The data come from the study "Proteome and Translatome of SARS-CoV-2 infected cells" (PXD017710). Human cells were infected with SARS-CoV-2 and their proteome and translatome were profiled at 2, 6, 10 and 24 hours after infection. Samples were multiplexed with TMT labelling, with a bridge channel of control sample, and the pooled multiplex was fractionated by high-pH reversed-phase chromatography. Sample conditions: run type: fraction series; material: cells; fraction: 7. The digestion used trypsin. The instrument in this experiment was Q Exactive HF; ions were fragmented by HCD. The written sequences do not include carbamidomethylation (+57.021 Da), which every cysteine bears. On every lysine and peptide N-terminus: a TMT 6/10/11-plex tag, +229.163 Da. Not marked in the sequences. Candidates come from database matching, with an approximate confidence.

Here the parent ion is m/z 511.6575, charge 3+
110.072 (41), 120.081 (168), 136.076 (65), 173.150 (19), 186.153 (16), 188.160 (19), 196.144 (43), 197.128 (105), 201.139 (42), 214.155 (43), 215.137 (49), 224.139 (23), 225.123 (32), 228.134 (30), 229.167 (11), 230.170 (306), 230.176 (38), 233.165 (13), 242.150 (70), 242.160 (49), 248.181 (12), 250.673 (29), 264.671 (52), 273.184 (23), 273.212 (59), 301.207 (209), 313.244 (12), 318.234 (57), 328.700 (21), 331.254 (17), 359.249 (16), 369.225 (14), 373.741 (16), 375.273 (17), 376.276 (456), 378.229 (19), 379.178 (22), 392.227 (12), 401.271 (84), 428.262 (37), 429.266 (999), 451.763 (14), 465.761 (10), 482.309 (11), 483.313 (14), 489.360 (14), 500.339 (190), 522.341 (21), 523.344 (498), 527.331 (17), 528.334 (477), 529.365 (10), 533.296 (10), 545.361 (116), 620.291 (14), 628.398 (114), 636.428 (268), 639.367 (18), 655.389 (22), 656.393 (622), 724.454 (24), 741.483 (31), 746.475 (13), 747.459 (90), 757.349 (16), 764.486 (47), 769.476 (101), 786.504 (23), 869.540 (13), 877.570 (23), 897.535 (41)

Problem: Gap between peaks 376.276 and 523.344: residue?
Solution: Spacing 147.068 -> phenylalanine (F), residue mass 147.068.

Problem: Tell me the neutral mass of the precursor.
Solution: The calculation (m/z − 1.00728) × 3 returns 1531.951 Da.

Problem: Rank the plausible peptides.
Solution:
#1 AQVQLQLFK	0.99

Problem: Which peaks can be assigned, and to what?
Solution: Imm-F 120.081 | int. QL-CO 214.155 | int. QV 228.134 | tag ion 230.170 | int. QL 242.150 | a1 273.212 | b1 301.207 | y1-NH3 359.249 | y1 376.276 | a2 401.271 | b2 429.266 | a3 500.339 | y2 523.344 | b3 528.334 | a4 628.398 | y3 636.428 | b4-NH3 639.367 | b4 656.393 | a5 741.483 | y4-H2O 746.475 | y4-NH3 747.459 | y4 764.486 | b5 769.476 | a6 869.540 | y5 877.570 | b6 897.535

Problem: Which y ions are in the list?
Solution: y1, y2, y3, y4 and y5.

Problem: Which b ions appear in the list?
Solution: b1, b2, b3, b4, b5 and b6.

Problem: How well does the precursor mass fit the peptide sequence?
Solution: The m/z calculates to 511.6570, so the error is +1.0 ppm.